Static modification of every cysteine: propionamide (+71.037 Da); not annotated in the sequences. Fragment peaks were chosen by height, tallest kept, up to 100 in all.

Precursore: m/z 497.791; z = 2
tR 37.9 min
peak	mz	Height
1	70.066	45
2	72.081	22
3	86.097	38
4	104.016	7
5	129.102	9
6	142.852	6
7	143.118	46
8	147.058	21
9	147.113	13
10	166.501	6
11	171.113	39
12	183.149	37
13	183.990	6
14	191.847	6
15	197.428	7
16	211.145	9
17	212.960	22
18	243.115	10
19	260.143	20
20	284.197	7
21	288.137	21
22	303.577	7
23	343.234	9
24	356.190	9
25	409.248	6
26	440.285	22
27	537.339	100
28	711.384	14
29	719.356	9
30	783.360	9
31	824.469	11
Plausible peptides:
#1 AVLCPPPVK	very high
Formula: C46H79N11O11S | Matched intensity: 70% | Bonds covered: 6 of 8 | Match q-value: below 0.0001 | Neutral mass: 993.567 Da | Residues the ladder does not order: A1-V2, P7-V8
Fragment annotation:
ion	m/z
y5	537.34
a2	143.12
P immonium	70.07
b2	171.11
L/I immonium	86.10
V immonium	72.08
y4	440.29
internal LC	288.14
internal LC-28	260.14
y6	711.38
y1	147.11
y7	824.47
y1-18	129.10
y3	343.23
b3	284.20

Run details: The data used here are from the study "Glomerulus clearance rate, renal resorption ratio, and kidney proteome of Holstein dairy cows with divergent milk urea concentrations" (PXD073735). The sample material stems from Bos taurus. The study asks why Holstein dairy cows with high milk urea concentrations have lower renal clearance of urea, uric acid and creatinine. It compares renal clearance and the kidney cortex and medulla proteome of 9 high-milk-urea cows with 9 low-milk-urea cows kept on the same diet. The sample: strain: German Holstein; material: kidney cortex and medulla; medium: total mixed ration, 15% crude protein. Peptides were generated by digestion with trypsin. MS used: Q Exactive HF.